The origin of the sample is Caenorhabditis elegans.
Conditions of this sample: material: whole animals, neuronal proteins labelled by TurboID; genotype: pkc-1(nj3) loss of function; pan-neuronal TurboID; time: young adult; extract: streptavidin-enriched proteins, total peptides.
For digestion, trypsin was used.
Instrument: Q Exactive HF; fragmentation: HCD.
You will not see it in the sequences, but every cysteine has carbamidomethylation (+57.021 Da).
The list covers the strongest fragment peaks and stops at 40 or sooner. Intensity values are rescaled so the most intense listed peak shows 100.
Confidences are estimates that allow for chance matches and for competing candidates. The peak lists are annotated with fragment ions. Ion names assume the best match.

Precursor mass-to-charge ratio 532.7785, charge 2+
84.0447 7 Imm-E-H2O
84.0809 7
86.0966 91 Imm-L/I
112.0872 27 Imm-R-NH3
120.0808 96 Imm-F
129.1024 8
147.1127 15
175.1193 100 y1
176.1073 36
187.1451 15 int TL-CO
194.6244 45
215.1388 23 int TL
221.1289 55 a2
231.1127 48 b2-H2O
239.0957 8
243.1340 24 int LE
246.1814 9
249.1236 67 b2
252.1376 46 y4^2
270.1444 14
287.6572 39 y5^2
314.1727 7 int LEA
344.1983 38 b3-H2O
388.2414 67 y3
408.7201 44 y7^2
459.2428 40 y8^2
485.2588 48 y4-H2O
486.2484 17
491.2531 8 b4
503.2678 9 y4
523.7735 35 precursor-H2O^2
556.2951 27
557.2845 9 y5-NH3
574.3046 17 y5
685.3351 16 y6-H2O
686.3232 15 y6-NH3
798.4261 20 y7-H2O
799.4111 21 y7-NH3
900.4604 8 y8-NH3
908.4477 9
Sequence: FTLEAN(deam)GRR (confidence 99%)
Modifications: deamidation on N6
Monoisotopic mass: 1063.5411 Da
Matched intensity: 84%
Bond coverage: 6 of 8
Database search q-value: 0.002
Organism: Caenorhabditis elegans